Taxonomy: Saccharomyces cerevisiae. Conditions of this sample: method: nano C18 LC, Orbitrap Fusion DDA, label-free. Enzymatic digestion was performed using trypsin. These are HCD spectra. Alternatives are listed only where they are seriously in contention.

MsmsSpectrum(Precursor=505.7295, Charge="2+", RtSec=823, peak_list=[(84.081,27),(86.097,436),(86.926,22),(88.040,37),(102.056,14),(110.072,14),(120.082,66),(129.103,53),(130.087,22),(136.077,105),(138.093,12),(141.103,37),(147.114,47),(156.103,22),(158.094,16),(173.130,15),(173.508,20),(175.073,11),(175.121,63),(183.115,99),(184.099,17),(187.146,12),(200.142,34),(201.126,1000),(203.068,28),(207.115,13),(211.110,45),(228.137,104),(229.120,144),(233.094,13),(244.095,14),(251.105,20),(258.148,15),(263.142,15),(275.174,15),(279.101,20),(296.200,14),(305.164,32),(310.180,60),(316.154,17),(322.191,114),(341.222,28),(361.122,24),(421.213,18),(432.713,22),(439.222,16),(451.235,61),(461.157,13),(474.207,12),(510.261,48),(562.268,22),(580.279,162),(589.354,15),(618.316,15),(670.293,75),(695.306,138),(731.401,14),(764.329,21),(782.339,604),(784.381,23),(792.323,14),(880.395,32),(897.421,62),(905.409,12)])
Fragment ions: y1 (175.121), y2 (322.191), y3 (451.235), y4 (580.279), y5 (695.306), y6 (782.339), b2 (229.120), b3 (316.154), y1-NH3 (158.094), y2-NH3 (305.164), y4-H2O (562.268), y6-H2O (764.329), b2-H2O (211.110), a1 (88.040), a2 (201.126), int SD-CO (175.073), int SD (203.068), int SDEE (461.157), immonium L/I (86.097), immonium E (102.056), immonium F (120.082)
Peptide: DLSDEEFR - high
Modified residues: none
Precursor error: +9.1 ppm
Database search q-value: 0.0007
Species: Saccharomyces cerevisiae